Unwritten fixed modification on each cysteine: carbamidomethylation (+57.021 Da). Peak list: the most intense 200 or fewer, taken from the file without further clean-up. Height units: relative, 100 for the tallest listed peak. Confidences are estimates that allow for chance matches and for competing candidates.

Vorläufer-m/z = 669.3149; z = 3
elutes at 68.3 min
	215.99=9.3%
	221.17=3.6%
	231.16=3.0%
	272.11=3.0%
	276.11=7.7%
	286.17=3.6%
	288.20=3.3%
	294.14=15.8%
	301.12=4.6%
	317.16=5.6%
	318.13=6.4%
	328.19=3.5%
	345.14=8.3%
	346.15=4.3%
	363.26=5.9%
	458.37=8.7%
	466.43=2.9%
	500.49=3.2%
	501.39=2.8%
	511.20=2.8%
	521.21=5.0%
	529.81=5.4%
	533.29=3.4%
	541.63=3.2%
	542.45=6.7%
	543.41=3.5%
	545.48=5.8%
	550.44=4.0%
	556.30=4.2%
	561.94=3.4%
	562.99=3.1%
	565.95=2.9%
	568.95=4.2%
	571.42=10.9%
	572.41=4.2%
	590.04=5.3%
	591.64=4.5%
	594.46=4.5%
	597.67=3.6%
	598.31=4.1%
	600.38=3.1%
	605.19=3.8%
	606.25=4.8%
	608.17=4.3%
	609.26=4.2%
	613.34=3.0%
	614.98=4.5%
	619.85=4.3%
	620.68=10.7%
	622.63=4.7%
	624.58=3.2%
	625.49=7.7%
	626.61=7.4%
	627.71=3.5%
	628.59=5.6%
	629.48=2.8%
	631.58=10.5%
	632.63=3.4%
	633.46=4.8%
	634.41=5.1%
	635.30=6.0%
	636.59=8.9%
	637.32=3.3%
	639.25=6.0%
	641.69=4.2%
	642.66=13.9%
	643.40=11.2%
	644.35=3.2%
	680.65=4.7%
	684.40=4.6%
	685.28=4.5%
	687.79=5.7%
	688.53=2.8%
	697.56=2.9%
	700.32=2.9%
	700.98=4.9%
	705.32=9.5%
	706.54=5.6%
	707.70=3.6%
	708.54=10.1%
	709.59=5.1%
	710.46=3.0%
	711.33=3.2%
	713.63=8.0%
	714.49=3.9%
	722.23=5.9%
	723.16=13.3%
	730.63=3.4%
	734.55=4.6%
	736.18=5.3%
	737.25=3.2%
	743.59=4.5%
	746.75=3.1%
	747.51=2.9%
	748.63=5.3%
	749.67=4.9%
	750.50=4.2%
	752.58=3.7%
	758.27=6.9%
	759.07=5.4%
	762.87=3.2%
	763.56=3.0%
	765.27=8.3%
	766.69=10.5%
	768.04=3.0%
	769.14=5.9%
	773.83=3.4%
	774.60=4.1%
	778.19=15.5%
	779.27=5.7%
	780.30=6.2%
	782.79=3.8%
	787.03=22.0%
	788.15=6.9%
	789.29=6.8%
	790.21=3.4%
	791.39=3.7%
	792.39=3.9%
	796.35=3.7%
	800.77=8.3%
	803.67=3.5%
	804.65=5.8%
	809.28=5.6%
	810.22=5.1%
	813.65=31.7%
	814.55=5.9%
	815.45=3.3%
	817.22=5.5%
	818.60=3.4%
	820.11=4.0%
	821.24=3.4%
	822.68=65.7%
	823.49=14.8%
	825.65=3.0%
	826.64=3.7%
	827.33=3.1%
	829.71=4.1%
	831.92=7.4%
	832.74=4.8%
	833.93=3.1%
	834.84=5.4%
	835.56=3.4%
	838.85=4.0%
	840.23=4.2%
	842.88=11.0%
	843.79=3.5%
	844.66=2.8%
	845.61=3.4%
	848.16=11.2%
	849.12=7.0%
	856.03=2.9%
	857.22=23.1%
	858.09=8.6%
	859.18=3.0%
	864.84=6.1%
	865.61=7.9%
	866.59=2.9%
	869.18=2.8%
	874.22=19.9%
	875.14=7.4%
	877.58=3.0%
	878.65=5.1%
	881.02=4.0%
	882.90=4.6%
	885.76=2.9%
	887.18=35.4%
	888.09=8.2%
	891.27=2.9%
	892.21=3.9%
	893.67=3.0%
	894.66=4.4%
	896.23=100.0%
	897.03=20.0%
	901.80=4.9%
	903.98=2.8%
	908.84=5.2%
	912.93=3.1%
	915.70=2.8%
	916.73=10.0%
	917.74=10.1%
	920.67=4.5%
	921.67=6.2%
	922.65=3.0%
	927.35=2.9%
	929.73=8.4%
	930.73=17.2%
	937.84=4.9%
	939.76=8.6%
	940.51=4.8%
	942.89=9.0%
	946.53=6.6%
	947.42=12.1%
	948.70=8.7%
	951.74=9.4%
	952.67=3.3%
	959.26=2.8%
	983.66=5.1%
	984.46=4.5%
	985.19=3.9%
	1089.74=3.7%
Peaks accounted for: -
Suggested sequence: not identified
Observed mass: 2004.923 Da

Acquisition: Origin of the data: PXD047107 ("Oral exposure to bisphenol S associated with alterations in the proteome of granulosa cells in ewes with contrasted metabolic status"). Species of origin: Ovis aries. Conditions of this sample: strain: Ile-de-France; material: granulosa cells from preovulatory follicles; fraction: gel band 1. For digestion, trypsin was used. Instrument | LTQ Orbitrap Velos. Fragment masses are of low resolution, good to about 0.5 m/z.